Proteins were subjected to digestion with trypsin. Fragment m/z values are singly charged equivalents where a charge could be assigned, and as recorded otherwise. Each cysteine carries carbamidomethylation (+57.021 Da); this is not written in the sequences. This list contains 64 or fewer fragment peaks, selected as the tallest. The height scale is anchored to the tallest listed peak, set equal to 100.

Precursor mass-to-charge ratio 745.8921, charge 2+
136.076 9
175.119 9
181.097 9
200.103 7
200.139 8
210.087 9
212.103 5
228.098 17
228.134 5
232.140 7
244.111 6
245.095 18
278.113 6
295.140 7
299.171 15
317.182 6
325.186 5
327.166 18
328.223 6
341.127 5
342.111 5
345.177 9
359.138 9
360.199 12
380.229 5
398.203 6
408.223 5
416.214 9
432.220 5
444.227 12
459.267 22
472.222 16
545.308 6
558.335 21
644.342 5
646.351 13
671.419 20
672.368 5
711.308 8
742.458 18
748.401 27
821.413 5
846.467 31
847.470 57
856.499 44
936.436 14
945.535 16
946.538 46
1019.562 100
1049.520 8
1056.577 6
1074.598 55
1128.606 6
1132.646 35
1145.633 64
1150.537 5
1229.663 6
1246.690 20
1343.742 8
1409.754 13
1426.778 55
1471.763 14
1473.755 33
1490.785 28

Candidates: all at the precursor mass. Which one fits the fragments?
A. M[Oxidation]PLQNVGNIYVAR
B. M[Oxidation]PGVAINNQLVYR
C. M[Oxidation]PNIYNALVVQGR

C = M[Oxidation]PNIYNALVVQGR.

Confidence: very strong, 99%
Marked peaks: 175.119 y1, 232.140 y2, 360.199 y3, 459.267 y4, 558.335 y5, 671.419 y6, 742.458 y7, 856.499 y8, 1019.562 y9, 1132.646 y10, 1246.690 y11, 1343.742 y12, 672.368 y12++, 245.095 b2, 359.138 b3, 472.222 b4, 1229.663 y11-NH3, 181.097 b2-CH4SO, 295.140 b3-CH4SO, 341.127 b3-H2O, 342.111 b3-NH3, 408.223 b4-CH4SO, 444.227 a4, 1490.785 prec, 299.171 int(NAL), 325.186 int(PNI), 136.076 Imm-Y